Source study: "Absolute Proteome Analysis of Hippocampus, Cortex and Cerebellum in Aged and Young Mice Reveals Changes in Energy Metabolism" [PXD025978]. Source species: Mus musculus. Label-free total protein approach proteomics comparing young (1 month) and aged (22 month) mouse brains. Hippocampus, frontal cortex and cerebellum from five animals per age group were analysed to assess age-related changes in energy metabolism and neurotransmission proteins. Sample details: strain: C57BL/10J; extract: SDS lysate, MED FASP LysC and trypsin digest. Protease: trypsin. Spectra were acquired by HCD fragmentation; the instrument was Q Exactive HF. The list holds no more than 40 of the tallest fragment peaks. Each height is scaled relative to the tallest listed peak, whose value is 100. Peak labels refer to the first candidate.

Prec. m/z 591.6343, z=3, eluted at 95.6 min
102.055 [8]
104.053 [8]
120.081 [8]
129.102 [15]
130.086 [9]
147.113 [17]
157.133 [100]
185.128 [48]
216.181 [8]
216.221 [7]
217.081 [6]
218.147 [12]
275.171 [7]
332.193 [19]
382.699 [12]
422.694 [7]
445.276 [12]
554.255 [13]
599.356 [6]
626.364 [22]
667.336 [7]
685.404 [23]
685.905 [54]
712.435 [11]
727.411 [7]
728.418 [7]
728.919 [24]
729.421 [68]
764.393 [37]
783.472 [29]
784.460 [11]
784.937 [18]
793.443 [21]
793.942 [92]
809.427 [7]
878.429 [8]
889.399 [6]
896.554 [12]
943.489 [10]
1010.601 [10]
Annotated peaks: 102.06: imm. E, 104.05: imm. M, 129.10: y(1)-H2O, 130.09: y(1)-NH3, 147.11: y(1), 626.36: y(5), 727.41: y(6), 943.49: y(8)
Best candidate: QELSQMLSETPPVWK - high
PTMs: none | Elemental formula: C79H125N19O25S | Theoretical neutral mass: 1771.8815 Da | Explained intensity: 12% | Bonds covered: 4 of 14 | Organism: Mus musculus | Order not fixed by the main ion series: Q1-L7, S8-E9, P11-W14